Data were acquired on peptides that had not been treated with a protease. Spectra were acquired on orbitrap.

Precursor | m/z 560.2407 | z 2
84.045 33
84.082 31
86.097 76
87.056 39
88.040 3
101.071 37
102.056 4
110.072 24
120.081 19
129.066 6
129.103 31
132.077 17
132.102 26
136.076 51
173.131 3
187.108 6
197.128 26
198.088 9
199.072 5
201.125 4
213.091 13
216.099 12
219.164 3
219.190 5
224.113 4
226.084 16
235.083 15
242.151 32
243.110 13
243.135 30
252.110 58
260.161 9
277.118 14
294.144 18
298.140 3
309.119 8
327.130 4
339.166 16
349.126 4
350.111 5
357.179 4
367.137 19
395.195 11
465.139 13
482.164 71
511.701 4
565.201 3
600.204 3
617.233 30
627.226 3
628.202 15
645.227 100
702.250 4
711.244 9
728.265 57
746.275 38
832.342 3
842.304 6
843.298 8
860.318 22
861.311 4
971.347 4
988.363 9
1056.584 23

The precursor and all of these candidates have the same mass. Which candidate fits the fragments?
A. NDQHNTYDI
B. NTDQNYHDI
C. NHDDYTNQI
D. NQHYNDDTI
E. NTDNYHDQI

The answer is C, NHDDYTNQI. Matched b and y ions: 2 for A, 3 for B, 8 for C, 3 for D and 5 for E.

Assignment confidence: 0.99
Fragment annotation: 84.045 (imm Q-NH3), 86.097 (imm L/I), 87.056 (a1), 88.040 (imm D), 101.071 (imm Q), 110.072 (imm H), 132.102 (y1), 136.076 (imm Y), 198.088 (int. TN-H2O), 216.099 (int. TN), 224.113 (a2), 235.083 (b2-NH3), 242.151 (y2-H2O), 243.110 (int. NQ), 243.135 (y2-NH3), 252.110 (b2), 260.161 (y2), 349.126 (b3-H2O), 350.111 (b3-NH3), 357.179 (y3-NH3), 367.137 (b3), 465.139 (b4-NH3), 482.164 (b4), 617.233 (a5), 628.202 (b5-NH3), 645.227 (b5), 728.265 (b6-H2O), 746.275 (b6), 842.304 (b7-H2O), 843.298 (b7-NH3), 860.318 (b7), 971.347 (b8-NH3)